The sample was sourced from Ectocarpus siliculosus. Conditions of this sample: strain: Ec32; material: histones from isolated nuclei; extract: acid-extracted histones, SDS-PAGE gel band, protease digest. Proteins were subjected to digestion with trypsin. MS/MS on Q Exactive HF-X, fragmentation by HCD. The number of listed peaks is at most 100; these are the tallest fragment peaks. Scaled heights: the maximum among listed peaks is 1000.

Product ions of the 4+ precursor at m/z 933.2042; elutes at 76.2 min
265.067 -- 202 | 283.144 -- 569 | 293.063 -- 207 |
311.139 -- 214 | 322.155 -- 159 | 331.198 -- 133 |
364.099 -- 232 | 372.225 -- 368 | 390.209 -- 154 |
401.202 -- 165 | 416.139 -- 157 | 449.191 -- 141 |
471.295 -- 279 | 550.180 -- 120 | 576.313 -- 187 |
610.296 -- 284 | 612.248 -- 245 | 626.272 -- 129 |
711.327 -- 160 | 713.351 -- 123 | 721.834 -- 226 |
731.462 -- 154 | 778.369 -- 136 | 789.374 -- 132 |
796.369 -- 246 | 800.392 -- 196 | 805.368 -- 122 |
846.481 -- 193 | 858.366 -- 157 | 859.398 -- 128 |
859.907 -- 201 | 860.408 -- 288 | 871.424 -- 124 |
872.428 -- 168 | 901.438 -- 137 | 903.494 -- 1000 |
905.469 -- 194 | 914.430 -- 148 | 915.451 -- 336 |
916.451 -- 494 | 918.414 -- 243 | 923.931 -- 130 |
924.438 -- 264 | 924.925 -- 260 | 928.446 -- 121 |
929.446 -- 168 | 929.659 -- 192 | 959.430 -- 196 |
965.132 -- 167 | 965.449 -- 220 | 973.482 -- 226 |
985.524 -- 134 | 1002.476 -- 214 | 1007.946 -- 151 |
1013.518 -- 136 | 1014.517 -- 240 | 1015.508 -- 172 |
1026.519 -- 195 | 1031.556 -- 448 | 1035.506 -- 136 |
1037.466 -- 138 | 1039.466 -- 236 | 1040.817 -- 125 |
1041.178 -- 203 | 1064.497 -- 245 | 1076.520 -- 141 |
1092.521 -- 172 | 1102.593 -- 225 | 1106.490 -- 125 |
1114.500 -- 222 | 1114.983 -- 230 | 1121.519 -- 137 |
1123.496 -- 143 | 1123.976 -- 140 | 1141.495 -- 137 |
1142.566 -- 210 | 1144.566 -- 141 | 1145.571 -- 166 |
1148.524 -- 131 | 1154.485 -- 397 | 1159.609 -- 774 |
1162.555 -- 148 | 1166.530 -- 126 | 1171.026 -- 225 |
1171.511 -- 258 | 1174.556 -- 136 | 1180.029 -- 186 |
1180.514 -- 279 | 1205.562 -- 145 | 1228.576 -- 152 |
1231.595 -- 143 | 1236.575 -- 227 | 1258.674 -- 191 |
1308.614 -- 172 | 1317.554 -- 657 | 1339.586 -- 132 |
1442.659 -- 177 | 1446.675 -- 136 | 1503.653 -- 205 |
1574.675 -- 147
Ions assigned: 372.225 y4, 471.295 y5, 846.481 y8, 903.494 y9, 1031.556 y10, 1102.593 y11, 1159.609 y12, 1258.674 y13, 915.451 y27 3+, 1015.508 y29 3+, 401.202 b4, 800.392 b8, 1007.946 b18 2+, 1123.496 b21 2+, 1180.029 b22 2+, 1236.575 b23 2+, 1442.659 b28 2+, 1014.517 y10-NH3, 1142.566 y12-NH3, 1114.983 b21-NH3 2+, 1171.026 b22-H2O 2+, 1171.511 b22-NH3 2+
Rank 1: ATLDVEGNWMRTSTC[+47.9847]MAVGSSLLVGAQGDFIVGAPK
Estimated probability: 30%
Alternative assignments: anything else - 70%